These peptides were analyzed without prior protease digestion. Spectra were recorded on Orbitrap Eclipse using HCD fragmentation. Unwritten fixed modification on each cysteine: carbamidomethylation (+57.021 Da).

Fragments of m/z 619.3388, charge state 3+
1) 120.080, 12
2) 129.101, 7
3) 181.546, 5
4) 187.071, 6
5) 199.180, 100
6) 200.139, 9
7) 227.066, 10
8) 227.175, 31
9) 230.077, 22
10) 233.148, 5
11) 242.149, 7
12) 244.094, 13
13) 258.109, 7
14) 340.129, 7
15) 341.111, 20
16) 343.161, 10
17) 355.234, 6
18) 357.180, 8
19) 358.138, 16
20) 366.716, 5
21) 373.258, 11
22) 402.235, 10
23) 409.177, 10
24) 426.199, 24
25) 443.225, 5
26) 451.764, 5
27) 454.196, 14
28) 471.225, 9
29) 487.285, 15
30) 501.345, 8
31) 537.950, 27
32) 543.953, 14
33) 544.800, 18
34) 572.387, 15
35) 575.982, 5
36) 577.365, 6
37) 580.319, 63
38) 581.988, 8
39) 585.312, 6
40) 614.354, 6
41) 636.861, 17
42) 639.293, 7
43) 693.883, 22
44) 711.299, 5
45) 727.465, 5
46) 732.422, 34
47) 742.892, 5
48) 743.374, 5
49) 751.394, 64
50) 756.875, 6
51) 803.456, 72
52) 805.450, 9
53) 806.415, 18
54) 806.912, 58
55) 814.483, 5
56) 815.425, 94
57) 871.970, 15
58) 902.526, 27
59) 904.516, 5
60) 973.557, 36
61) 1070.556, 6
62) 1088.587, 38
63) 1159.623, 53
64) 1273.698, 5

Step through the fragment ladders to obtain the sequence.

Since the precursor at m/z 619.3388 has charge 3+, its neutral mass is 1854.995 Da.

Reading from the C-terminal end, the y series starts at water plus a proton (19.018):
y? 373.258: +354.240 = a gap that this step does not resolve
y? 501.345: +128.087 = K
y? 572.387: +71.042 = A
y? 732.422: +160.035 = C(+57.02)
y? 803.456: +71.034 = A
y? 902.526: +99.070 = V
y? 973.557: +71.031 = A
y? 1088.587: +115.030 = D
y? 1159.623: +71.036 = A
End of the y ladder to MH+: 696.38 = a gap that this step does not resolve

From the N-terminus, the b series, with one proton (1.007) as its origin:
b2 227.175: +226.168 = perhaps L/I + L/I
b3 355.234: +128.059 = Q

Across the two ladders, b 355.234 to the complement of y 1159.623: 342.15 = a gap that this step does not resolve

Result: [226.168]Q[342.15]ADAVACAK[354.240], incomplete where a mass is shown.

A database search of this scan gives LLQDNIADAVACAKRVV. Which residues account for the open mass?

LL accounts for the 226.168 gap (calc. 226.168).
DNI accounts for the 342.15 gap (calc. 342.154).
RVV accounts for the 354.240 gap (calc. 354.238).
Peptide mass: 1854.999 Da (calculated).

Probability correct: 99%
Annotation: 187.071 = int AD; 199.180 = a2; 200.139 = int AK; 227.175 = b2; 230.077 = int DN; 242.149 = int LQ; 244.094 = int QD; 258.109 = int ADA; 343.161 = int DNI; 355.234 = b3; 357.180 = int LQD; 358.138 = int QDN; 366.716 = y6^2; 373.258 = y3; 402.235 = y7^2; 451.764 = y8^2; 487.285 = y9^2; 501.345 = y4; 543.953 = y15^3; 544.800 = y10^2; 572.387 = y5; 580.319 = y11^2; 636.861 = y12^2; 693.883 = y13^2; 732.422 = y6; 742.892 = y14-NH3^2; 751.394 = y14^2; 803.456 = y7; 806.415 = y15-H2O^2; 806.912 = y15-NH3^2; 815.425 = y15^2; 871.970 = y16^2; 902.526 = y8; 973.557 = y9; 1088.587 = y10; 1159.623 = y11